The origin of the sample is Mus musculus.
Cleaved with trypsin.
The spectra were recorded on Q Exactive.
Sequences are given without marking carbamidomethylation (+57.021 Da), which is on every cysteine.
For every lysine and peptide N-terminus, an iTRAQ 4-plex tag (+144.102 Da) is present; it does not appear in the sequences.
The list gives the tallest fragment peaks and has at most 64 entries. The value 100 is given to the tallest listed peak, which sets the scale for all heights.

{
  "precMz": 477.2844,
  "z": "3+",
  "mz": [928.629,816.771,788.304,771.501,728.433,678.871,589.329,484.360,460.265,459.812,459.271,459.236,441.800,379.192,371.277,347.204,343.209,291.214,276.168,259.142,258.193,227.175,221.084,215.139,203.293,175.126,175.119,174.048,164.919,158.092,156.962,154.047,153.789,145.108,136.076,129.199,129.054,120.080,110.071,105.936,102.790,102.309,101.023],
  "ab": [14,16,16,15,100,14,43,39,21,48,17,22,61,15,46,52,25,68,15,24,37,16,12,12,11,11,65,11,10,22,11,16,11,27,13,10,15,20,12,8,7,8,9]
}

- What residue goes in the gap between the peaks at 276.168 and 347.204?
  The distance between the peaks is 71.036, which fits the residue mass of alanine (A), 71.037.

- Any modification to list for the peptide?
  Negative.

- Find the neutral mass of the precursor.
  1428.831 Da, the result of (m/z minus 1.00728) times 3.

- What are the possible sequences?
    IIIEDLLEATR - 0.99

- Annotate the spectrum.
  175.119 (y1) | 276.168 (y2) | 347.204 (y3) | 589.329 (y5) | 258.193 (b1) | 371.277 (b2) | 484.360 (b3) | 728.433 (b5) | 158.092 (y1-NH3) | 259.142 (y2-NH3) | 227.175 (internal II) | 145.108 (intact tag)

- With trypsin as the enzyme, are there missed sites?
  None present.

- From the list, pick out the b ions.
  b1, b2, b3 and b5.

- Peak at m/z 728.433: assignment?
  The peak at m/z 728.433 comes from b5, that is, the first 5 residues (IIIED), charge 1+.

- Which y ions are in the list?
  y1, y2, y3 and y5.